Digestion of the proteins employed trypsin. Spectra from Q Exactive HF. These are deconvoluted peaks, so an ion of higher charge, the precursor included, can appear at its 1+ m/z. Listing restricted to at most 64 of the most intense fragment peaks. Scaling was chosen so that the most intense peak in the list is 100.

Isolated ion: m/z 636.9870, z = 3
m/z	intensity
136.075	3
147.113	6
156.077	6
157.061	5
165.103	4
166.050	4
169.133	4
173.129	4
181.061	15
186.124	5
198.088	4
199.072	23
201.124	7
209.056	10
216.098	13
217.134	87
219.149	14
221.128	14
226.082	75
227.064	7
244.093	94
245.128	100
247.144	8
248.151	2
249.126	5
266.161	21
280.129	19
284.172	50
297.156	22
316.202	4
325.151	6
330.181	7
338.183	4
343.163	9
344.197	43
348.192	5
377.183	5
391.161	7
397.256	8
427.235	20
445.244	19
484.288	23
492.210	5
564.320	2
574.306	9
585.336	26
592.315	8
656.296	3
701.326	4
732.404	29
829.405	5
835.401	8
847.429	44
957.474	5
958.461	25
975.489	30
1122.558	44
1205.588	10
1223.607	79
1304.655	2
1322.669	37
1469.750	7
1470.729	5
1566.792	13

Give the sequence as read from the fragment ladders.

Precursor (3+) at m/z 636.9870: neutral mass 1907.939 Da.

y ions: C-terminus first, starting mass water plus a proton (19.018):
y1 147.113: +128.095 = K
y2 284.172: +137.059 = H
y3 397.256: +113.084 = L/I
y4 484.288: +87.032 = S
y5 585.336: +101.048 = T
y6 732.404: +147.068 = F
y7 847.429: +115.025 = D
y8 975.489: +128.060 = Q
y9 1122.558: +147.069 = F
y10 1223.607: +101.049 = T
y11 1322.669: +99.062 = V
y12 1469.750: +147.081 = F
y13 1566.792: +97.042 = P
The gap from the last y ion to the whole peptide (MH+) is 342.15, which corresponds to a stretch of undetermined residues

b series, reading in from the N-terminus, initial value a proton (1.007):
b2 244.093: +243.086 = a gap that may be D + Q, or E + N, or G + W (this step gives no order)
b3 343.163: +99.070 = V

Together the steps give <gap 243.086>VPFVTFQDFTSLHK, with each open stretch written as its mass. L = Leu or Ile.

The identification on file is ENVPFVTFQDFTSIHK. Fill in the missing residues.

The gap of 243.086 is EN, calculated 243.086.
Calculated mass 1907.942 Da; observed 1907.939 Da.

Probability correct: 0.99
Peak identities:
ion	m/z
y1 +K	147.11
y2 +H	284.17
y3 +I	397.26
y4 +S	484.29
y5 +T	585.34
y6 +F	732.40
y7 +D	847.43
y8 +Q	975.49
y9 +F	1122.56
y10 +T	1223.61
y11 +V	1322.67
y12 +F	1469.75
y13 +P	1566.79
b2 +EN	244.09
b3 +V	343.16
y2-H2O	266.16
y8-H2O	957.47
y8-NH3	958.46
y10-H2O	1205.59
y11-H2O	1304.66
b2-H2O	226.08
b2-NH3	227.06
b3-H2O	325.15
a2	216.10
int. VT-CO	173.13
int. VT	201.12
int. PF-CO	217.13
int. FV-CO	219.15
int. TF-CO	221.13
int. PF	245.13
int. FV	247.14
int. TF	249.13
int. FVT-H2O	330.18
int. SIH	338.18
int. VPF	344.20
int. FVT	348.19
int. TFQ	377.18
int. FQD	391.16
int. PFVT	445.24
int. TFQD	492.21
int. PFVTF	592.32